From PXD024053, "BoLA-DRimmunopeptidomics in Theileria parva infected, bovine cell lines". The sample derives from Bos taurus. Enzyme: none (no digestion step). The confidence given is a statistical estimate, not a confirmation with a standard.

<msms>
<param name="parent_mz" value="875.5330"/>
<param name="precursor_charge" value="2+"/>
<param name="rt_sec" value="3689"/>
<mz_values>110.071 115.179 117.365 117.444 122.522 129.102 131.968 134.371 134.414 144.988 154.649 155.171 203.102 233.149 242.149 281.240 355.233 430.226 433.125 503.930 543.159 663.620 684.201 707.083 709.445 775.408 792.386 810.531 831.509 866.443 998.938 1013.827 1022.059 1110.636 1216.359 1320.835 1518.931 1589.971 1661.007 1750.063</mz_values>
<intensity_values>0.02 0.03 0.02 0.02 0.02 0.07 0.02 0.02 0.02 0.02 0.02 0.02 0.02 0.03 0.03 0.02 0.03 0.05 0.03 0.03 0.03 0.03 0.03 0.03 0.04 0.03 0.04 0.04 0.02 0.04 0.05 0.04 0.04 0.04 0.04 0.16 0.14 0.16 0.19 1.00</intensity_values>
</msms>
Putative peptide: LAGLKILRVINEPTAAA 0.90
Modified residues: none
Molecular formula: C79H140N22O22
Error: +0.1 ppm
Matched intensity: 67%
Organism: Bos taurus
Order taken from the database: L1-G3, K5-E12
Interpreted peaks:
y5	430.226
b3	242.149
b4	355.233
b12	1320.835
b13^2	709.445
b14	1518.931
b15	1589.971
b16	1661.007
precursor	1750.063